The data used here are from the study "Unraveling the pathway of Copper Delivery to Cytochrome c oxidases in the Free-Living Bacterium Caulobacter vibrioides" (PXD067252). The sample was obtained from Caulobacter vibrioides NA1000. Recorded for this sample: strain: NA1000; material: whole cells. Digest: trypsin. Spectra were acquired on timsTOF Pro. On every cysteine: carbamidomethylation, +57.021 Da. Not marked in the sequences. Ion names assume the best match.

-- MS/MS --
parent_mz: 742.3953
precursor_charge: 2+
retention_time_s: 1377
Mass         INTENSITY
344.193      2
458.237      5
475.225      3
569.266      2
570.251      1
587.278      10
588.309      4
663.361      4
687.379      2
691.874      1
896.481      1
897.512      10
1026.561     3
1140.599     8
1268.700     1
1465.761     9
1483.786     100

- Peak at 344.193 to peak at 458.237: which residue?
  The gap comes to 114.044. The residue that fits is asparagine (N), residue mass 114.043.

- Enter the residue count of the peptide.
  14 amino acid residues.

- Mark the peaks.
  - 475.225: y4
- 588.309: y5
- 687.379: y6
- 897.512: y8
- 1026.561: y9
- 1140.599: y10
- 1268.700: y11
- 663.361: y12 2+
- 691.874: y13 2+
- 344.193: b4
- 458.237: b5
- 587.278: b6
- 896.481: b9
- 569.266: b6-H2O
- 570.251: b6-NH3
- 1483.786: precursor

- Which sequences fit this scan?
  TGGKNEPLVLNGER
Conf.: confident

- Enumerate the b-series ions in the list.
  b4, b5, b6 and b9.

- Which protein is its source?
  Aminopeptidase N (pepN, P37893), residues 46 to 59.

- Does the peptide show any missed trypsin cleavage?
  Yes, 1: after K4.